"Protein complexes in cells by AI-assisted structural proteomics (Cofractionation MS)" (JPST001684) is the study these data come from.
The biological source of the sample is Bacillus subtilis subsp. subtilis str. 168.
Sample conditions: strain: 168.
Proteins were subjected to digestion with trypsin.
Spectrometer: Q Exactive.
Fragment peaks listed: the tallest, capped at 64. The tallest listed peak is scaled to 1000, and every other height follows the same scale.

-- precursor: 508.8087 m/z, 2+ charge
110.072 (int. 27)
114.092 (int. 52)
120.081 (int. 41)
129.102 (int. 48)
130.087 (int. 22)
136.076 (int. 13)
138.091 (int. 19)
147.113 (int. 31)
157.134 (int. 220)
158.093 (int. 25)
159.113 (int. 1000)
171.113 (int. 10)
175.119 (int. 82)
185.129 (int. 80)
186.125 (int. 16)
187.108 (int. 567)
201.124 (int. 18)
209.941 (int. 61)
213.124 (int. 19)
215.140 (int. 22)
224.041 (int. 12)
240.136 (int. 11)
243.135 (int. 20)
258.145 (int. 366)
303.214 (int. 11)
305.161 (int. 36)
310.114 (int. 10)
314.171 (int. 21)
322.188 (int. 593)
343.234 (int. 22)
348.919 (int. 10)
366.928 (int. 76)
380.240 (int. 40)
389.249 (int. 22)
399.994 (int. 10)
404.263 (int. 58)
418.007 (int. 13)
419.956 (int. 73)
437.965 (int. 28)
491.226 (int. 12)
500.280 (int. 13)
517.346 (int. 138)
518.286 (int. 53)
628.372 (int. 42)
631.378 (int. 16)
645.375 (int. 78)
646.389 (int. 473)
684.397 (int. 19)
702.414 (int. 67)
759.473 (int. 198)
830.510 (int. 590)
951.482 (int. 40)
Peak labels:
147.113 → y1 +K
303.214 → y2 +R
404.263 → y3 +T
517.346 → y4 +I
646.389 → y5 +E
759.473 → y6 +I
380.240 → y6^2+
830.510 → y7 +A
187.108 → b2 +SV
258.145 → b3 +A
129.102 → y1-H2O
130.087 → y1-NH3
628.372 → y5-H2O
240.136 → b3-H2O
159.113 → a2
157.134 → internal AI-CO
171.113 → internal VA
185.129 → internal AI
215.140 → internal IT
243.135 → internal IE
314.171 → internal AIE
500.280 → internal EITR
Proposed sequence: SVAIEITRK (0.99)
Calculated monoisotopic mass: 1015.6026 Da
Bond coverage: 7 of 8
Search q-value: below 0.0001
Taxon: Bacillus subtilis